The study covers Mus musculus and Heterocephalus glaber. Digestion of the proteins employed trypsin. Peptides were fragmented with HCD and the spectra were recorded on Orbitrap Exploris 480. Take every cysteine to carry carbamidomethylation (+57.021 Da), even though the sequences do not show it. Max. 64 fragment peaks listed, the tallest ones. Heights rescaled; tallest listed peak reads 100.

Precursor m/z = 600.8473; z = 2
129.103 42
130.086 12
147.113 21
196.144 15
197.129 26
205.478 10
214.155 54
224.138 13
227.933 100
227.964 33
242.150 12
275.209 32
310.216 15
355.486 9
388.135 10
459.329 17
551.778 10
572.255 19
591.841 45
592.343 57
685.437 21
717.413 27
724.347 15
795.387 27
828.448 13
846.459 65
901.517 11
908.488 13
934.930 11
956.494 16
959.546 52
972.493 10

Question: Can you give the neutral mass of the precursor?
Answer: 1199.680 Da = 2 × (m/z − 1.00728).

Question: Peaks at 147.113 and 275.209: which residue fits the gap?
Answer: A difference of 128.096 is observed; it matches lysine (K), residue mass 128.095.

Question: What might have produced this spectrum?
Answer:
1) QLIEEEAIKK, 99%

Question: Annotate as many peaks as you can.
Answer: [(129.103, "y1-H2O"), (130.086, "y1-NH3"), (147.113, "y1"), (214.155, "a2"), (224.138, "b2-H2O"), (242.150, "b2"), (275.209, "y2"), (388.135, "int EEE"), (459.329, "y4"), (591.841, "precursor-H2O(2+)"), (592.343, "precursor-H2O(2+) M+1"), (717.413, "y6"), (724.347, "b6-H2O"), (795.387, "b7-H2O"), (828.448, "y7-H2O"), (846.459, "y7"), (959.546, "y8")]

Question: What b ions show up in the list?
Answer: b2.

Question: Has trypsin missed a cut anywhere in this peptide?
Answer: Cleavage did not occur after K9; the total is 1.

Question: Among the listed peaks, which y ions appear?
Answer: y1, y2, y4, y6, y7 and y8.

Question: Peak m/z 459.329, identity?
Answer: The peak at m/z 459.329 belongs to y4, i.e. the last 4 residues (AIKK), charge 1+.